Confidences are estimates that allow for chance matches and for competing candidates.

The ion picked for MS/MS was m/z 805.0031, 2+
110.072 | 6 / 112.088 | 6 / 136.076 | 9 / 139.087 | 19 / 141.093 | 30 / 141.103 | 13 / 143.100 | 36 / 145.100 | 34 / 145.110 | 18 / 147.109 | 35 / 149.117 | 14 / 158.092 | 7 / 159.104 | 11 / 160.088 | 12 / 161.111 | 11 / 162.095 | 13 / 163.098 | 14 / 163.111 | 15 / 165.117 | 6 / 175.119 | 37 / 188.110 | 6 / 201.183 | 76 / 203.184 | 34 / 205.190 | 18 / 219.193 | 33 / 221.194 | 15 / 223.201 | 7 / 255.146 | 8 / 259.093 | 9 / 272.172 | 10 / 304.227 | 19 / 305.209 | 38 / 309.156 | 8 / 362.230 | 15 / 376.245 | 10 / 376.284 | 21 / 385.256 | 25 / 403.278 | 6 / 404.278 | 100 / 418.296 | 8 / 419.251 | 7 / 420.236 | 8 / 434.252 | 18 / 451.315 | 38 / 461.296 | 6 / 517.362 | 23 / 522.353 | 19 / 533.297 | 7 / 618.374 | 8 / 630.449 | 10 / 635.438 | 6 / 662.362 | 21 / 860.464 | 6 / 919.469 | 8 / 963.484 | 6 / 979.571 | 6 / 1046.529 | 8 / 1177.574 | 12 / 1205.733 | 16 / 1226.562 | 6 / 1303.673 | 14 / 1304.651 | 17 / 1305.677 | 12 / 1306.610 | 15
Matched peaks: 451.315 y1; 522.353 y2; 979.571 y6; 1205.733 y8; 404.278 b1; 517.362 b2; 630.449 b3; 376.284 a1; 305.209 intact tag
Top hit: (+304.21)-VLISLQEAK(+304.21)
Probability: 0.98
Formula: C59[13C]14H129N17[15N]2O20
Theoretical neutral mass: 1608.0072 Da
Share of listed intensity explained: 24%
Cleavages seen: 5 of 8
Protein: Complement C3 (C3, P01024)
Position in protein: 1147-1155
Protein's organism: Homo sapiens
Neutral mass: 1607.992 Da
Peptide ends: one end was not made by the enzyme

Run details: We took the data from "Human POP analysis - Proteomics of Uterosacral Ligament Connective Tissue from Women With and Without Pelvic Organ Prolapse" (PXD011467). This one is from Homo sapiens. Conditions of this sample: material: uterosacral ligament connective tissue. Proteolytic enzyme: trypsin. Recorded on Q Exactive.